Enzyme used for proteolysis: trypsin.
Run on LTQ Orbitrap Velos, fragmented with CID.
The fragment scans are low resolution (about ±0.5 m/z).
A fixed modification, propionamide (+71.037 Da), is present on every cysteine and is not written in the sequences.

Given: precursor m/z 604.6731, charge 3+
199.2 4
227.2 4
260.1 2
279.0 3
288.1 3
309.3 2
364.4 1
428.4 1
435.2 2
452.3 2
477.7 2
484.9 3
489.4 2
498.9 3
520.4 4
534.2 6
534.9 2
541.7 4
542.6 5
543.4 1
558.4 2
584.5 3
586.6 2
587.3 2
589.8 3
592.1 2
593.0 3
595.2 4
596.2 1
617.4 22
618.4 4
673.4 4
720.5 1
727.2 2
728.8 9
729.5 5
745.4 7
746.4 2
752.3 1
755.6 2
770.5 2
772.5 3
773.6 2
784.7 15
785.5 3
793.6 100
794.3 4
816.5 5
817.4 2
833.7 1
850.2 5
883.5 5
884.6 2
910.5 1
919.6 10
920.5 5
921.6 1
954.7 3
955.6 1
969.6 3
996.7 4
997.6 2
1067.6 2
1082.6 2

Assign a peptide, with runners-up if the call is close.
LIEGGHIYIAQPPLYK (0.99)

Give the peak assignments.
- y14++, 793.6
- y5, 617.4
- y14-H2O++, 784.7
- y13++, 728.8
- y6, 745.4
- b10++, 534.2
- y7, 816.5
- b8, 883.5
- y15++, 850.2
- y5 isotope, 618.4
- b9, 996.7
- a2, 199.2
- b2, 227.2
- y4, 520.4
- b9++, 498.9
- y5++, 309.3
- b10, 1067.6
- y6 isotope, 746.4
- b9 isotope, 997.6
- b8 isotope, 884.6
- y7 isotope, 817.4

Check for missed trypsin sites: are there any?
The peptide contains none.

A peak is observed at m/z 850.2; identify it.
m/z 850.2 is identified as y15++, representing the last 15 residues (IEGGHIYIAQPPLYK), charge 2+.

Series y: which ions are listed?
y4, y5, y6, y7, y13, y14 and y15.

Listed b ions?
b2, b8, b9 and b10.